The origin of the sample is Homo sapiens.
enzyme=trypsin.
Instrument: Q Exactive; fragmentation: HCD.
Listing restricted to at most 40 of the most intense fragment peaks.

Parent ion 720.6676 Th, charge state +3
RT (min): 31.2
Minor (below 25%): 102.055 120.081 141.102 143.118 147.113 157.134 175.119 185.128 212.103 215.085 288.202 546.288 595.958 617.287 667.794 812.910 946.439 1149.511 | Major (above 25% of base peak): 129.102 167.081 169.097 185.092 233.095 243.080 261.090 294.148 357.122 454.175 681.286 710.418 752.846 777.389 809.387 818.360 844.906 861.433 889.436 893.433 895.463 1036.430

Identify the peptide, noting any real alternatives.
EMNPALGIDC(cam)LHKGTNDM(ox)K
Probability: 0.99

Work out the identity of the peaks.
102.055: a1, 129.102: y1-H2O, 141.102: internal PA-CO, 147.113: y1, 157.134: internal AL-CO, 169.097: internal PA, 185.128: internal AL, 212.103: internal NP, 233.095: a2, 243.080: b2-H2O, 261.090: b2, 294.148: y2, 357.122: b3-H2O, 454.175: b4-H2O, 595.958: y16+++, 617.287: y6-CH4SO, 667.794: y11++, 681.286: y6, 752.846: y13++, 809.387: y7, 812.910: y15-CH4SO++, 844.906: y15++, 861.433: y16-CH4SO++, 893.433: y16++, 946.439: y8